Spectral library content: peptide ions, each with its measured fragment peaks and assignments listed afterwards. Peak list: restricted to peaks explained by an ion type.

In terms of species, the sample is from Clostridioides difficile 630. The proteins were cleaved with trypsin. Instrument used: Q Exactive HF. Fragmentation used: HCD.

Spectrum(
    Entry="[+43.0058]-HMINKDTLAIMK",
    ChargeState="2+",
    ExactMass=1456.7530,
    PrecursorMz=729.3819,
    msms=[(104.054, 24, "imm(M)"), (110.072, 100, "imm(H)"), (129.103, 90, "y1-H2O"), (130.087, 29, "y1-NH3"), (147.113, 87, "y1"), (153.077, 61, "a1"), (181.072, 90, "b1"), (185.129, 14, "int LA"), (260.142, 14, "y2-H2O"), (278.153, 97, "y2"), (312.113, 79, "b2"), (391.237, 22, "y3"), (462.278, 25, "y4"), (676.407, 20, "y6"), (720.878, 15, "parent-NH3++"), (791.428, 20, "y7"), (919.530, 15, "y8"), (1033.577, 37, "y9"), (1050.502, 17, "b9-NH3"), (1146.655, 37, "y10"), (1277.704, 19, "y11")]
)
Chance of being right: 85%

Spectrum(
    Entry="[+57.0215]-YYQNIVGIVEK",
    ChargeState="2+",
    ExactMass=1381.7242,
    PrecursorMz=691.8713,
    msms=[(129.103, 20, "y1-H2O"), (136.076, 25, "imm(Y)"), (147.112, 9, "y1"), (193.097, 100, "a1"), (243.109, 3, "int QN"), (258.145, 8, "y2-H2O"), (270.181, 5, "int IVG"), (276.156, 8, "y2"), (356.159, 53, "a2"), (375.226, 12, "y3"), (384.156, 7, "b2"), (512.213, 3, "b3"), (545.329, 20, "y5"), (626.258, 6, "b4"), (644.400, 16, "y6"), (739.341, 8, "b5"), (757.484, 5, "y7"), (871.527, 14, "y8"), (999.582, 14, "y9"), (1162.645, 7, "y10")]
)
Chance of being right: 85%